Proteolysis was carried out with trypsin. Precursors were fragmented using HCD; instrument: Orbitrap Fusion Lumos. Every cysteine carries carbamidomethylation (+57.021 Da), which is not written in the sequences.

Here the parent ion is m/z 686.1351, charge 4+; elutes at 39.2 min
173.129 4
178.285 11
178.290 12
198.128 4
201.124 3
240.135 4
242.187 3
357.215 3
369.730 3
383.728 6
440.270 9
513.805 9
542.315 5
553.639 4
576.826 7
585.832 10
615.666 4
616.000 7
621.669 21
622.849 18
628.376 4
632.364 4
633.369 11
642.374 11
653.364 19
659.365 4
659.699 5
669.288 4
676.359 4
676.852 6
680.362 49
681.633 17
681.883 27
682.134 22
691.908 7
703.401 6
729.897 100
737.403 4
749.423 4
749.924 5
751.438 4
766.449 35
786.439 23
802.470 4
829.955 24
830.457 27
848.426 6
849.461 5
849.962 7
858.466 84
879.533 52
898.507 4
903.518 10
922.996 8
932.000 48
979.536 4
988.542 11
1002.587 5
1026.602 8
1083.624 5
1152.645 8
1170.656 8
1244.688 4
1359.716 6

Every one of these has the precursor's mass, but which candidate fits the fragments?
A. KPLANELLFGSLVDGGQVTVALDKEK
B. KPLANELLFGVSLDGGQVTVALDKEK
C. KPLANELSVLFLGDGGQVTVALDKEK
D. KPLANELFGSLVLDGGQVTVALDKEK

It's A: KPLANELLFGSLVDGGQVTVALDKEK. Count the b and y ions that match: 32 for A, 27 for B, 16 for C and 19 for D.

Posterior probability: 0.98
Peaks accounted for: y14++ = 729.90, y17++ = 858.47, b8 = 879.53, y13++ = 680.36, y18++ = 932.00, b7 = 766.45, y16++ 13C = 830.46, precursor-NH3++++ = 681.88, y16++ = 829.96, y15++ = 786.44, precursor-NH3++++ 13C = 682.13, y18+++ = 621.67, b6 = 653.36, y12++ = 622.85, precursor-H2O++++ = 681.63, b12++ = 642.37, y19++ = 988.54, b12-H2O++ = 633.37, y8 = 903.52, b11++ = 585.83, b8++ = 440.27, b9++ = 513.81, y18-H2O++ = 923.00, b11-H2O = 1152.65, b9 = 1026.60, b11 = 1170.66, b11-H2O++ = 576.83, b13++ = 691.91, y17-H2O++ 13C = 849.96, y6 = 703.40, y13 = 1359.72, b7++ = 383.73, y17-H2O++ = 849.46, y9 = 1002.59, b10++ = 542.32, y19+++ 13C = 659.70, b14++ 13C = 749.92, b10 = 1083.62, b14++ = 749.42, int. SL-CO = 173.13, y7 = 802.47, y12 = 1244.69, y19+++ = 659.37, y19-H2O++ = 979.54, y16+++ = 553.64, y5 = 632.36, int. SL = 201.12, int. LDK = 357.22